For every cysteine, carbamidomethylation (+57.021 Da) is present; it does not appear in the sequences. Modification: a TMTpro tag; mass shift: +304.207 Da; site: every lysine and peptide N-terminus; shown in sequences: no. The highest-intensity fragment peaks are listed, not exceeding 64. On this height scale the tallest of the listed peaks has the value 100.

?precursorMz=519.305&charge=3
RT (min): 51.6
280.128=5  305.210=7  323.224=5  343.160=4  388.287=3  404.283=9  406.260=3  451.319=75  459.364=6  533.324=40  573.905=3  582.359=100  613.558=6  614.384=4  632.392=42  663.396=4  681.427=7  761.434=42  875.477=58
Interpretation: VEVENVMK 0.99
Mods: only the fixed ones
Elemental formula: C56[13C]14H120N12[15N]4O20S
Monoisotopic mass: 1554.8937 Da
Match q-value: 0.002
Order taken from the database: none
Fragment matches: 343.16 [internal VEN]; 404.28 [b1]; 451.32 [y1]; 533.32 [b2]; 582.36 [y2]; 614.38 [b3-H2O]; 632.39 [b3]; 681.43 [y3]; 761.43 [b4]; 875.48 [b5]

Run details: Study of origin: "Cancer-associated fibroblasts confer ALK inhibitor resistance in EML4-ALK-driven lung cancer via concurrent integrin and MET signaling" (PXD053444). Sample source (organism): Homo sapiens. The sample: run type: fraction series; extract: whole proteome (no phospho-enrichment); tmt channels: vehicle (DMSO) or ALK inhibitor (AL1), monoculture or coculture with fibroblasts, 4 replicates each; fraction: 13. The peptides result from digestion with trypsin. Spectra from Q Exactive.